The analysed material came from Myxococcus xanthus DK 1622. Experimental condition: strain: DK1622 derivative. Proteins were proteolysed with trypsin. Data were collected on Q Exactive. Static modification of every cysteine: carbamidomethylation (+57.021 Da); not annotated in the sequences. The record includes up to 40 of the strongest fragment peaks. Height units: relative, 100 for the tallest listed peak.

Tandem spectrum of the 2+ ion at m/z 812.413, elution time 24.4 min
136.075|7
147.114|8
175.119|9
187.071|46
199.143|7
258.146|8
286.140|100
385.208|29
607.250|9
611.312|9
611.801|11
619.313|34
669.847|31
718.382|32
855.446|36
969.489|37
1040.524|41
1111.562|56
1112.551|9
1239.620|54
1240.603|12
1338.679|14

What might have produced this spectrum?
DAVVQAANHVSASQAR (confident, 99%)

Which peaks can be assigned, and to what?
286.140: b3 | 1111.562: y11 | 1239.620: y12 | 187.071: b2 | 1040.524: y10 | 969.489: y9 | 855.446: y8 | 619.313: y6 | 718.382: y7 | 669.847: y13^2 | 385.208: b4 | 1338.679: y13 | 611.801: y12-17^2 | 175.119: y1 | 611.312: y12-18^2 | 258.146: a3 | 199.143: int. VV

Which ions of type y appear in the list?
y1, y6, y7, y8, y9, y10, y11, y12 and y13.

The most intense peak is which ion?
It is b3 at m/z 286.140: the first 3 residues (DAV), charge 1+.

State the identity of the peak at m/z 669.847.
The signal at m/z 669.847 corresponds to y13^2, namely the last 13 residues (VQAANHVSASQAR), charge 2+.